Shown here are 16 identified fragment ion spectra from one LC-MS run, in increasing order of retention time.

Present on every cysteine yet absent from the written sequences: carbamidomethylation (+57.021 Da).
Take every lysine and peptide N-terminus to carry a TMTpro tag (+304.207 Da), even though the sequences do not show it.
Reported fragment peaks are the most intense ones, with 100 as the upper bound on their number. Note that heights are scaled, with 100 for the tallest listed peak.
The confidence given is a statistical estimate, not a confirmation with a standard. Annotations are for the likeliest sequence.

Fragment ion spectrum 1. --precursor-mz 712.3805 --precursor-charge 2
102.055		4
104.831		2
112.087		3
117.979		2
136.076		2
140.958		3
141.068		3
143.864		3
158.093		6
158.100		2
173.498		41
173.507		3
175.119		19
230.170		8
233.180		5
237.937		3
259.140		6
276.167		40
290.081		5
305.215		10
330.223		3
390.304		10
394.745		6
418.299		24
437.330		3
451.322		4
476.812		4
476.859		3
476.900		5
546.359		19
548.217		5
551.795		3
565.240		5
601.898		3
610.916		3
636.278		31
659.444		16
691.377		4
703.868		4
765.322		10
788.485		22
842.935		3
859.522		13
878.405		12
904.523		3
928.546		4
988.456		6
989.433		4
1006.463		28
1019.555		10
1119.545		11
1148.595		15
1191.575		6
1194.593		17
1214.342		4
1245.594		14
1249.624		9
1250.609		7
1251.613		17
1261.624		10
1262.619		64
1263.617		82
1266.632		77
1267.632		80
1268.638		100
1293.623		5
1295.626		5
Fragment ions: 175.119 y1, 276.167 y2, 565.240 y4, 636.278 y5, 765.322 y6, 878.405 y7, 1006.463 y8, 418.299 b1, 546.359 b2, 659.444 b3, 788.485 b4, 859.522 b5, 1019.555 b6, 1148.595 b7, 158.093 y1-NH3, 259.140 y2-NH3, 548.217 y4-NH3, 988.456 y8-H2O, 989.433 y8-NH3, 390.304 a1, 703.868 prec-NH3++, 102.055 imm E, 112.087 imm R-NH3, 305.215 tag ion
Peptide matches:
1) LQLEACETR, 0.99

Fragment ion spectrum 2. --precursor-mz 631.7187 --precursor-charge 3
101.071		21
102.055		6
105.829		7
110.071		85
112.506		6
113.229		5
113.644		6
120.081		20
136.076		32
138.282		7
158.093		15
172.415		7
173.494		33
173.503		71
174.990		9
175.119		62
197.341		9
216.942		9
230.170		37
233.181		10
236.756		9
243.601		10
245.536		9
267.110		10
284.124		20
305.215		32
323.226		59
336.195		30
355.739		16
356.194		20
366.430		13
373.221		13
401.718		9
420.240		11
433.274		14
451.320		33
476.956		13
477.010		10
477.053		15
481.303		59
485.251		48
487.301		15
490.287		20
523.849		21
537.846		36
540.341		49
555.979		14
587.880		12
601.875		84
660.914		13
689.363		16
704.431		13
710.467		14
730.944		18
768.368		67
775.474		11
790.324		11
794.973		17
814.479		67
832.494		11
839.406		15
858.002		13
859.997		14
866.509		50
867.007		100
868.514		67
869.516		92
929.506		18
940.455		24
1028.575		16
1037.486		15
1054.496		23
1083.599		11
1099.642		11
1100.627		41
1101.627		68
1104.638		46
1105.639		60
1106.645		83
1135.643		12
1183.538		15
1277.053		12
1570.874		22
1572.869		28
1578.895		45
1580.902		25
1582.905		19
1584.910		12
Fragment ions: 175.119 y1, 373.221 y3, 814.479 y7, 929.506 y8, 1028.575 y9, 730.944 y10++, 433.274 b1, 540.341 b4++, 660.914 b6++, 704.431 b7++, 158.093 y1-NH3, 356.194 y3-NH3, 587.880 b5-H2O++, 101.071 imm Q, 305.215 tag ion
Peptide matches:
1) QKVDLQSLPTR, 0.90

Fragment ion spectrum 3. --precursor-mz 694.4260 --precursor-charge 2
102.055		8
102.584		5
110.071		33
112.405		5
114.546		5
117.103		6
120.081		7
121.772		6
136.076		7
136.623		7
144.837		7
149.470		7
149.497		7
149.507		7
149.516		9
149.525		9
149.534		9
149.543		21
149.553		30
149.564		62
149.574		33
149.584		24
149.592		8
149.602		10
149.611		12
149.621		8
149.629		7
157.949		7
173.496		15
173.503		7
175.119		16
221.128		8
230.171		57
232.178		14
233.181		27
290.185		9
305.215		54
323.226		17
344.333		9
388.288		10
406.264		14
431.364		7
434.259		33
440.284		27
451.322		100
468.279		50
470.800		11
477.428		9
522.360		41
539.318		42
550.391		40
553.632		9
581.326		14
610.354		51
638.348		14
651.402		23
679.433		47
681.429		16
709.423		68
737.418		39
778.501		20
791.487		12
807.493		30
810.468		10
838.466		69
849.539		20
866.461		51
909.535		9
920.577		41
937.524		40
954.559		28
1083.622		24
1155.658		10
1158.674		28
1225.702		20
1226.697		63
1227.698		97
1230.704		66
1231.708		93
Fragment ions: 451.322 y1, 550.391 y2, 679.433 y3, 778.501 y4, 849.539 y5, 920.577 y6, 468.279 b1, 539.318 b2, 610.354 b3, 709.423 b4, 838.466 b5, 440.284 a1, 681.429 a4, 810.468 a5, 102.055 imm E, 136.076 imm Y, 305.215 tag ion
Peptide matches:
1) YAAVEVK, 0.99

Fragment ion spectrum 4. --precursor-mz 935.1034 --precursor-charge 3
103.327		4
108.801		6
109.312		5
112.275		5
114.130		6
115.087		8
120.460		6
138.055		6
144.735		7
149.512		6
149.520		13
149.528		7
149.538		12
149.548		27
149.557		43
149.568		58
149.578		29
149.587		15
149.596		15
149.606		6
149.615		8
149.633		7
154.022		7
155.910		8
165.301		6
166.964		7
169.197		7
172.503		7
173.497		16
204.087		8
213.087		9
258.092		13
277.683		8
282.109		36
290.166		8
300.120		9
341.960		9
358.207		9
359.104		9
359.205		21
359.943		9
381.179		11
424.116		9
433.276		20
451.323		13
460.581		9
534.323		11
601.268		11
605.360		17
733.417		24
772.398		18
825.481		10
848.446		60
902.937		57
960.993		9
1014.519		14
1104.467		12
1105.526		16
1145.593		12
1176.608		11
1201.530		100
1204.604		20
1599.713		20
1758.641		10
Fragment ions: 359.205 y3, 772.398 y8, 1201.530 y12, 601.268 y12++, 1599.713 y16, 433.276 b1, 534.323 b2, 605.360 b3, 733.417 b4, 848.446 b5, 1105.526 b7, 1204.604 b8, 1176.608 a8, 282.109 int. PDS-H2O, 300.120 int. PDS
Peptide matches:
1) QTAQDPCVPDSVPGCDAAAAEPSR, 0.90

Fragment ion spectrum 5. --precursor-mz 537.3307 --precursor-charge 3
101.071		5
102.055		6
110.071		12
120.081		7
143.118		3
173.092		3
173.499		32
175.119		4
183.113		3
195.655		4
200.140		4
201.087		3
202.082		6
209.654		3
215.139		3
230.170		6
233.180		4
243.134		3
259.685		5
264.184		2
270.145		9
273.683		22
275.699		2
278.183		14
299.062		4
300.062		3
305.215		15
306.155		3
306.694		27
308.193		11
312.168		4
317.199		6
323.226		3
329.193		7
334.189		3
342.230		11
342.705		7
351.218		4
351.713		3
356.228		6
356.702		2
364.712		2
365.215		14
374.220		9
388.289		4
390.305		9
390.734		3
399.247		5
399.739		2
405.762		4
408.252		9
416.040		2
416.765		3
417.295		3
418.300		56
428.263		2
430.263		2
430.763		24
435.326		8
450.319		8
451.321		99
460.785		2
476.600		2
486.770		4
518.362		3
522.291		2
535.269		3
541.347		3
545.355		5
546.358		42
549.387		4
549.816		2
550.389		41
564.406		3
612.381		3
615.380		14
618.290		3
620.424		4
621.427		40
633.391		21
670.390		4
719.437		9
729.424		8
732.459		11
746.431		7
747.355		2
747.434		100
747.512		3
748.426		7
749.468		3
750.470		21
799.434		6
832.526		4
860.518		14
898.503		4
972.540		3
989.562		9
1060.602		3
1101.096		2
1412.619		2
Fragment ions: 451.321 y1, 550.389 y2, 275.699 y2++, 621.427 y3, 750.470 y4, 418.300 b1, 546.358 b2, 633.391 b3, 747.434 b4, 860.518 b5, 989.562 b6, 1060.602 b7, 732.459 y4-H2O, 615.380 b3-H2O, 729.424 b4-H2O, 972.540 b6-NH3, 390.305 a1, 518.362 a2, 719.437 a4, 832.526 a5, 173.092 int. EA-CO, 201.087 int. EA, 202.082 int. SN, 215.139 int. IE-CO, 243.134 int. IE, 101.071 imm Q, 102.055 imm E, 305.215 tag ion
Peptide matches:
1) LQSNIEAVK, 0.99

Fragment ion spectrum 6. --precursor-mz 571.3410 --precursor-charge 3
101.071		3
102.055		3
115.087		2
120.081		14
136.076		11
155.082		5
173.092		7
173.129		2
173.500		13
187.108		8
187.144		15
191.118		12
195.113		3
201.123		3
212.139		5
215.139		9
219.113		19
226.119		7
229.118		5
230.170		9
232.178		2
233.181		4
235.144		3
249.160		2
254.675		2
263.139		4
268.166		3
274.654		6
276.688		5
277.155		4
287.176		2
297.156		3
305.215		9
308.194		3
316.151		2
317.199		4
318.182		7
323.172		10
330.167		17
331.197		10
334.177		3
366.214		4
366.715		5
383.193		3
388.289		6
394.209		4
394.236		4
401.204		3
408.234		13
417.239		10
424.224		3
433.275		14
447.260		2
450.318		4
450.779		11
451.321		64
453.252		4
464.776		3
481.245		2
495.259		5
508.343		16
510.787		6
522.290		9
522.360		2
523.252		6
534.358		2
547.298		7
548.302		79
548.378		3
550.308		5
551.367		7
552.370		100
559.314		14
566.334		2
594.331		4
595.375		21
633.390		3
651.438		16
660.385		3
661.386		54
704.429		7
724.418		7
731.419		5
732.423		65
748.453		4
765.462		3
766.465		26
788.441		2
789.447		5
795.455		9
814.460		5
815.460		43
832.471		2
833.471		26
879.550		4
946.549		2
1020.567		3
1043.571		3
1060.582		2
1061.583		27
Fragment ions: 451.321 y1, 552.370 y2, 276.688 y2++, 651.438 y3, 766.465 y4, 879.550 y5, 433.275 b1, 548.302 b2, 661.386 b3, 732.423 b4, 833.471 b5, 946.549 b6, 1061.583 b7, 534.358 y2-H2O, 748.453 y4-H2O, 815.460 b5-H2O, 1043.571 b7-H2O, 633.390 a3, 704.429 a4, 155.082 int. AT-H2O, 173.092 int. AT, 173.129 int. VT-CO, 187.144 int. TL-CO, 201.123 int. VT, 215.139 int. TL, 229.118 int. DL, 316.151 int. DVT, 330.167 int. TLD, 401.204 int. DLAT, 101.071 imm Q, 305.215 tag ion
Peptide matches:
1) QDLATLDVTK, 0.99

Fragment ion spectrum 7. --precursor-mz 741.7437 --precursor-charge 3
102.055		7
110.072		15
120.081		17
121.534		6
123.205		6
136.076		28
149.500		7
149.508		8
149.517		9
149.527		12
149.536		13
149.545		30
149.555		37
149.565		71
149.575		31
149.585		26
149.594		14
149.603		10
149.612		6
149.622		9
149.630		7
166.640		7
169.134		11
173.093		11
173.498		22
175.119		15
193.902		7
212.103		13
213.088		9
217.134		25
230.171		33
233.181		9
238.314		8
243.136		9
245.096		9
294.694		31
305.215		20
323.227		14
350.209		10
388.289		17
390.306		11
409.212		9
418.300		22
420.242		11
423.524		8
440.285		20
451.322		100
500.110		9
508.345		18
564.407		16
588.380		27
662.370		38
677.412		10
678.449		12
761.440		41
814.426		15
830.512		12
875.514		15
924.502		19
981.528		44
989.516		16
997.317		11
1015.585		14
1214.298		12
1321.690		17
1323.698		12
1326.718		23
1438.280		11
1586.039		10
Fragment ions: 451.322 y1, 588.380 y2, 294.694 y2++, 830.512 y4, 1015.585 y6, 418.300 b1, 662.370 b3, 761.440 b4, 924.502 b5, 981.528 b6, 350.209 y3-H2O++, 390.306 a1, 102.055 imm E, 110.072 imm H, 136.076 imm Y, 305.215 tag ion
Peptide matches:
1) IEDVYGLNGQIEHK, 0.99

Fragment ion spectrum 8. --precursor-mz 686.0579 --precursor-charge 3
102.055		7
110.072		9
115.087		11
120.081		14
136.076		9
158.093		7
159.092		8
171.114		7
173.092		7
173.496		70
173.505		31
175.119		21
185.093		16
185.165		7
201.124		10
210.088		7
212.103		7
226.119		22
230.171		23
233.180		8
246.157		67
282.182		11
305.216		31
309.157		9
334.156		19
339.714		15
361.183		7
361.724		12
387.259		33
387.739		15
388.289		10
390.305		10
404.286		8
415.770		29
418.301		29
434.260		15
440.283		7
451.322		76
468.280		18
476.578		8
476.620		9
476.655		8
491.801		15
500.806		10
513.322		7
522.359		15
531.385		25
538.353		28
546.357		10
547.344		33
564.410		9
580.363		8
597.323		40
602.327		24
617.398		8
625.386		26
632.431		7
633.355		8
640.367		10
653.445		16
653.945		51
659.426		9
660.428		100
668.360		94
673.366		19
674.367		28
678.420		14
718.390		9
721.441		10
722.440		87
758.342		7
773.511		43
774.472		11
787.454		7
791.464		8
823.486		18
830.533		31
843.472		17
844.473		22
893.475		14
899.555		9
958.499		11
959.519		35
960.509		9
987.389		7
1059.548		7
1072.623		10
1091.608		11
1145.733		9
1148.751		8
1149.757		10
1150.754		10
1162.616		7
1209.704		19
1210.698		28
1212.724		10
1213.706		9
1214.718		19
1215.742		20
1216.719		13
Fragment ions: 451.322 y1, 538.353 y2, 625.386 y3, 722.440 y4, 361.724 y4++, 823.486 y5, 434.260 b1, 547.344 b2, 660.428 b3, 773.511 b4, 830.533 b5, 1091.608 b7, 632.431 a3, 102.055 imm E, 305.216 tag ion
Peptide matches:
1) EILLGCTAATPSSK, 0.99
Probable co-eluting peptide: YEAPQTTDGLAGALDAR, 3+, precursor 685.02. Ions: 175.119 y1, 246.157 y2, 361.183 y3, 597.323 b2, 602.327 y6, 668.360 b3, 673.366 y7, 843.472 y9, 893.475 b5, 958.499 y10, 1059.548 y11

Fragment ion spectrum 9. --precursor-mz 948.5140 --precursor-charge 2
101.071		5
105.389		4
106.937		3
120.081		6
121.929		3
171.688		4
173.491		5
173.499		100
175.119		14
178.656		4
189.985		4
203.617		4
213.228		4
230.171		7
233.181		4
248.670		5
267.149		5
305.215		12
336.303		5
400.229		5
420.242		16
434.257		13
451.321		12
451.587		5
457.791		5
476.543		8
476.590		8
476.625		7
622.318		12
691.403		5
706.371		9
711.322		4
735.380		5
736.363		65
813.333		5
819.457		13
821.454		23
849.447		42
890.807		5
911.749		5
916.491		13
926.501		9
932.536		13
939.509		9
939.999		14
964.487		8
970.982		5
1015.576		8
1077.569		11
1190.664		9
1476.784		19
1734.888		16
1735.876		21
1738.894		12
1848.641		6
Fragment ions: 175.119 y1, 735.380 y6, 964.487 y8, 1077.569 y9, 1190.664 y10, 1476.784 y13, 420.242 b1, 706.371 b4, 819.457 b5, 932.536 b6, 1015.576 b7-H2O, 939.509 prec-H2O++, 939.999 prec-NH3++, 101.071 imm Q, 305.215 tag ion
Peptide matches:
1) DNTALLTQVQTTMR, 0.90

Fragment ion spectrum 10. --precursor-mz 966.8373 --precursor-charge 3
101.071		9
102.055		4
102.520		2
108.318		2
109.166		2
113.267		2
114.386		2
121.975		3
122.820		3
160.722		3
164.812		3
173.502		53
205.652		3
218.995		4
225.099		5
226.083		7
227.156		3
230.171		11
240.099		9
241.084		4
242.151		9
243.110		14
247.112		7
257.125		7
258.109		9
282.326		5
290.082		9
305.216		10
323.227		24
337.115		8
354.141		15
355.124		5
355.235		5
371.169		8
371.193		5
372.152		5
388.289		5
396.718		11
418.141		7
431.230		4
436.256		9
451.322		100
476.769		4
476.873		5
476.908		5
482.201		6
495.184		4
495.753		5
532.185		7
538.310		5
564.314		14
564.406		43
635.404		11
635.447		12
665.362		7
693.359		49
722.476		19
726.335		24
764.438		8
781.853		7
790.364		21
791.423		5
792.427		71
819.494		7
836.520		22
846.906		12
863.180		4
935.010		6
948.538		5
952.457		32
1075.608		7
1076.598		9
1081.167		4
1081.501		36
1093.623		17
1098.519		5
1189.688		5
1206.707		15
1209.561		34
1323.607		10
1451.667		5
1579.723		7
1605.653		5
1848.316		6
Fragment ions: 451.322 y1, 564.406 y2, 635.447 y3, 722.476 y4, 836.520 y5, 1093.623 y7, 1206.707 y8, 436.256 b1, 564.314 b2, 693.359 b3, 792.427 b4, 952.457 b5, 1081.501 b6, 1209.561 b7, 1323.607 b8, 1451.667 b9, 1579.723 b10, 819.494 y5-NH3, 948.538 y6-NH3, 1075.608 y7-H2O, 1076.598 y7-NH3, 538.310 y7-H2O++, 1189.688 y8-NH3, 665.362 a3, 764.438 a4, 240.099 int. QE-H2O, 242.151 int. QL, 243.110 int. QN, 257.125 int. QQ, 258.109 int. QE, 290.082 int. CE, 354.141 int. EQN-H2O, 355.235 int. QLL, 371.169 int. QNQ, 371.193 int. LQE, 372.152 int. EQN, 418.141 int. CEQ, 532.185 int. CEQN, 101.071 imm Q, 102.055 imm E, 305.216 tag ion
Peptide matches:
1) MQEVCEQNQQLLQENSAIK, 0.99

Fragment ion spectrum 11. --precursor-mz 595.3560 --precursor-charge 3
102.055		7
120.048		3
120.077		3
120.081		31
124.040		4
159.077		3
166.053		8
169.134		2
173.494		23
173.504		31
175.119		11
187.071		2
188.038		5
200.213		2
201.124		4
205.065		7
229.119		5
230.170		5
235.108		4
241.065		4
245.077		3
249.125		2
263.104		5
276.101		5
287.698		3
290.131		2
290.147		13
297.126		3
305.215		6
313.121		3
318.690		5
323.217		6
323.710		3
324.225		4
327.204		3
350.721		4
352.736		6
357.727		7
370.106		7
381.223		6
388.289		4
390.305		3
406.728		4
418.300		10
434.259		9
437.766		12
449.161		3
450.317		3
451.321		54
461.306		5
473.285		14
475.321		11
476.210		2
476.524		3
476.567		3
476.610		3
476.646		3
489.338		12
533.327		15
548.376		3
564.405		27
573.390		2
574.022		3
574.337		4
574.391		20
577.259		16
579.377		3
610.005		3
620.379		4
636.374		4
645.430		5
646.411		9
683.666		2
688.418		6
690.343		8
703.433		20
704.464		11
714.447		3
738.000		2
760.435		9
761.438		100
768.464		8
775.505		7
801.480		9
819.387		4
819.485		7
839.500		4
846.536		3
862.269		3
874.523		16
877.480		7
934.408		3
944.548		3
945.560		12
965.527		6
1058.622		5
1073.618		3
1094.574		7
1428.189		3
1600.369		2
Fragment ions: 451.321 y1, 564.405 y2, 768.464 y4, 839.500 y5, 434.259 b1, 533.327 b2, 646.411 b3, 761.438 b4, 874.523 b5, 945.560 b6, 1073.618 b8, 704.464 y4-CH4SO, 775.505 y5-CH4SO, 846.536 y6-CH4SO, 574.022 prec-CH4SO+++, 276.101 int. AGM(ox), 102.055 imm E, 305.215 tag ion
Peptide matches:
1) EVLDIAAGM(ox)IK, 0.99

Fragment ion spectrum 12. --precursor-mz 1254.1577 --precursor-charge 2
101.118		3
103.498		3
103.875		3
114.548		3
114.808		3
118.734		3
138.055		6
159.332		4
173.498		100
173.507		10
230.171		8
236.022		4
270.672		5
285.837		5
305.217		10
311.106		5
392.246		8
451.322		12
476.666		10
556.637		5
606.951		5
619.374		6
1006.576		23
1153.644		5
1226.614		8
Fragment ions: 451.322 y1, 1006.576 y6, 1153.644 y7, 392.246 b1, 619.374 b3, 1226.614 b8, 305.217 tag ion
Peptide matches:
1) SINYSELDQFPSELEK, 0.90

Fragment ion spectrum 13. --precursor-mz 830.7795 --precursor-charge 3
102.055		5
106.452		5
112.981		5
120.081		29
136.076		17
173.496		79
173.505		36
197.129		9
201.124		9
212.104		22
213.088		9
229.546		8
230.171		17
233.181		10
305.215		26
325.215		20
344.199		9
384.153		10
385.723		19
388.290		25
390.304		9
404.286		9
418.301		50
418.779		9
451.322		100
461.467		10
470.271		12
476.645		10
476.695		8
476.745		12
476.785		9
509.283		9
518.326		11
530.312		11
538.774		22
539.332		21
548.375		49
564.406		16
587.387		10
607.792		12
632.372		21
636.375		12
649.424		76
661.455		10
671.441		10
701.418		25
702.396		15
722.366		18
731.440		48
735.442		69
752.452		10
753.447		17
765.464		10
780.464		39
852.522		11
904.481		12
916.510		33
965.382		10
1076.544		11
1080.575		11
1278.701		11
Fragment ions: 451.322 y1, 649.424 y3, 325.215 y3++, 780.464 y4, 418.301 b1, 701.418 b4, 916.510 b6, 1076.544 b7, 390.304 a1, 120.081 imm F, 305.215 tag ion
Peptide matches:
1) LPDASQCSSFLTVMPTK, 0.90

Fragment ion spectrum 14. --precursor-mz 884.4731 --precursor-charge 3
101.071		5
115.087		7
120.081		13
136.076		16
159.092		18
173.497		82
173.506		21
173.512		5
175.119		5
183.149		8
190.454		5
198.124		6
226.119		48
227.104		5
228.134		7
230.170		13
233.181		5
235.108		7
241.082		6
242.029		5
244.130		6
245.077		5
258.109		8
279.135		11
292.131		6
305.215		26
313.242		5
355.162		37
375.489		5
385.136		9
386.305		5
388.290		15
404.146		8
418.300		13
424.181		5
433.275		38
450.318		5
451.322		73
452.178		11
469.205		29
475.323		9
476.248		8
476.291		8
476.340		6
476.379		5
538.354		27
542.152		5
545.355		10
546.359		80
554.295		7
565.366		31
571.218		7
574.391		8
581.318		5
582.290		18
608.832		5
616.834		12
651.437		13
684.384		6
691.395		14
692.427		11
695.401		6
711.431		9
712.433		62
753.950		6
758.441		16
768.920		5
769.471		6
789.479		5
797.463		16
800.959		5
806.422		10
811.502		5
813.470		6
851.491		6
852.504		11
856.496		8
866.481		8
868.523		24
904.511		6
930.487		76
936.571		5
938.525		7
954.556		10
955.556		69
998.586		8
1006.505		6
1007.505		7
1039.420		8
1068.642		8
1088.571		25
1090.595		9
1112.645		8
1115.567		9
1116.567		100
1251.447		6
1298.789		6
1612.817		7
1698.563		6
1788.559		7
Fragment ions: 451.322 y1, 565.366 y2, 712.433 y3, 811.502 y4, 868.523 y5, 955.556 y6, 1068.642 y7, 768.920 y11++, 433.275 b1, 546.359 b2, 695.401 y3-NH3, 851.491 y5-NH3, 938.525 y6-NH3, 226.119 int. SGV-H2O, 244.130 int. SGV, 355.162 int. PQE, 469.205 int. PQEN, 582.290 int. PQENI, 101.071 imm Q, 120.081 imm F, 159.092 imm W, 305.215 tag ion
Peptide matches:
1) QLPNGDWPQENISGVFNK, 0.99

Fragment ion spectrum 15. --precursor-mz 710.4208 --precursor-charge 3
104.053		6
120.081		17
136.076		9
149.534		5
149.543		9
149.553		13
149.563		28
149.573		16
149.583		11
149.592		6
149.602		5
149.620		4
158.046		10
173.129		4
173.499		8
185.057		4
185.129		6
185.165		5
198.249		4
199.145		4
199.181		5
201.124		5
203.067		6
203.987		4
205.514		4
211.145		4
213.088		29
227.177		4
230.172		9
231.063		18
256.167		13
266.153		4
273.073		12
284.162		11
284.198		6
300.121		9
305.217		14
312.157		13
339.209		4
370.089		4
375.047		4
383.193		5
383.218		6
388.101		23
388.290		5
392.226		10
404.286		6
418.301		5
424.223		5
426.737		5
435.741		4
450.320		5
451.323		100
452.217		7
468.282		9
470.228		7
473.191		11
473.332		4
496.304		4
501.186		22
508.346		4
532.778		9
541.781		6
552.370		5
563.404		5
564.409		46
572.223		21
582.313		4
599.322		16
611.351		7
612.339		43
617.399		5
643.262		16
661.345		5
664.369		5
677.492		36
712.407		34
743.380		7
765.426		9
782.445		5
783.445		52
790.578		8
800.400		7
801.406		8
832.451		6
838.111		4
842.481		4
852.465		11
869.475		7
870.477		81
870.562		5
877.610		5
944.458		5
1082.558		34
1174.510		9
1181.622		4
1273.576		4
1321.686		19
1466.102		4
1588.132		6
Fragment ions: 451.323 y1, 564.409 y2, 677.492 y3, 790.578 y4, 877.610 y5, 468.282 b1, 599.322 b2, 712.407 b3, 783.445 b4, 870.477 b5, 1082.558 b7, 1181.622 b8, 852.465 b5-H2O, 1321.686 b10-H2O, 842.481 a5, 173.129 int. SI-CO, 185.129 int. LA, 199.181 int. IL-CO, 201.124 int. SI, 213.088 int. PD, 227.177 int. IL, 300.121 int. SPD, 312.157 int. PDV, 383.193 int. PDVA, 470.228 int. PDVAS, 104.053 imm M, 136.076 imm Y, 305.217 tag ion
Peptide matches:
1) YMLASPDVASILLK, 0.99

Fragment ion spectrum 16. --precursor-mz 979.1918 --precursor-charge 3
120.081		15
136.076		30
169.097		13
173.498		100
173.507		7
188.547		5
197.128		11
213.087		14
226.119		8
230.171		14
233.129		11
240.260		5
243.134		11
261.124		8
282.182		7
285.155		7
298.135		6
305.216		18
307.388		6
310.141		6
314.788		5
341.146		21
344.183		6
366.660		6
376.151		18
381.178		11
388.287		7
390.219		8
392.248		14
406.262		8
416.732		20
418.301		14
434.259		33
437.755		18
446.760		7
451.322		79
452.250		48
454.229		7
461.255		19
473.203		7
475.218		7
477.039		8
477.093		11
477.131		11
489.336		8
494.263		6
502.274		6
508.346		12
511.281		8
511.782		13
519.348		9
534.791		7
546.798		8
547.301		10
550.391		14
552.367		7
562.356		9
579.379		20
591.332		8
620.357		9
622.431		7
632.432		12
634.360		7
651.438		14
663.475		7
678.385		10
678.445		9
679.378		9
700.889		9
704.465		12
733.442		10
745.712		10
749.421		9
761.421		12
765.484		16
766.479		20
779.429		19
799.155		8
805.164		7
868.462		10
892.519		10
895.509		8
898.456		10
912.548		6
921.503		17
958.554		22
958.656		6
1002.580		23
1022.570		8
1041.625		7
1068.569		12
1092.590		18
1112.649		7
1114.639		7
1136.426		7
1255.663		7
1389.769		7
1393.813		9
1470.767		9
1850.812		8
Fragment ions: 451.322 y1, 651.438 y3, 895.509 y5, 1470.767 y10, 392.248 b1, 749.421 b4, 921.503 b6, 1068.569 b7, 120.081 imm F, 136.076 imm Y, 305.216 tag ion
Peptide matches:
1) SPPYTAFLGNLPYDVTEDSIK, 0.90

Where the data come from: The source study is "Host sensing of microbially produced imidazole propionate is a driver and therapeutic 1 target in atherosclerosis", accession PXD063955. Organism: Mus musculus. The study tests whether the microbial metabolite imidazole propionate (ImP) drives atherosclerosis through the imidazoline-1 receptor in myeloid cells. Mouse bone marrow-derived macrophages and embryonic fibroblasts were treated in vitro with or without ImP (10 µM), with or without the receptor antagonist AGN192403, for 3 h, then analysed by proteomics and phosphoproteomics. The sample was digested using trypsin. Instrument and fragmentation method: Orbitrap Fusion, HCD.